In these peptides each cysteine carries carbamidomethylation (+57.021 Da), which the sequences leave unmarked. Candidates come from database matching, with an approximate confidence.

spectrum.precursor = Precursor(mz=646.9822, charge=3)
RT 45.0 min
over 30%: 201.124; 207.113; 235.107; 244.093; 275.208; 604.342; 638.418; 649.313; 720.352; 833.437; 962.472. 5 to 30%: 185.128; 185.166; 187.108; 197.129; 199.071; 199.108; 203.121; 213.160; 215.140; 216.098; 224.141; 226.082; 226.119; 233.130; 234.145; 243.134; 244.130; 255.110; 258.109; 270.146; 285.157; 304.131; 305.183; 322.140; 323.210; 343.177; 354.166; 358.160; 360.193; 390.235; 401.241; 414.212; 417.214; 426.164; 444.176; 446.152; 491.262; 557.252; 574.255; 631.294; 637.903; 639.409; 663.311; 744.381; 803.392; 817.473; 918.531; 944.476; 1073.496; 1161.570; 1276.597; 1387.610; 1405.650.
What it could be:
1) VSFSLEDAQELAGSDDKK | confident
Monoisotopic mass: 1937.9218 Da; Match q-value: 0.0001; Stretches of unproven order: V1-S2, S4-L5, A8-Q9, G13-D15
Identified fragments:
y2	275.21
y3	390.24
y6	649.31
y7	720.35
y8	833.44
y8^2	417.21
y9	962.47
y11	1161.57
y12	1276.60
y13	1405.65
y15^2	803.39
b2	187.11
y4-H2O^2	244.13
y6-H2O	631.29
y9-H2O	944.48
y10-NH3	1073.50
y13-H2O	1387.61
int. AGS	216.10
int. SFS-H2O	304.13
int. SFS	322.14
int. LED	358.16
int. EDAQ	444.18

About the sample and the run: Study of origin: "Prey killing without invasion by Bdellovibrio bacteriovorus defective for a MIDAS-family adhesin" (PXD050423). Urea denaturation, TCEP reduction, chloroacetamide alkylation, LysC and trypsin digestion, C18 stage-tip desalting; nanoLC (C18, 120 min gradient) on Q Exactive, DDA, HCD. The sample: organism: Escherichia coli prey with Bdellovibrio bacteriovorus predator; strain: B. bacteriovorus HD100 Δbd0875 on E. coli S17-1; material: empty bdelloplasts enriched by Percoll gradient; genotype: predator deletion of bd0875 (MIDAS adhesin). The digestion used trypsin. Precursors were fragmented using HCD; instrument: Q Exactive.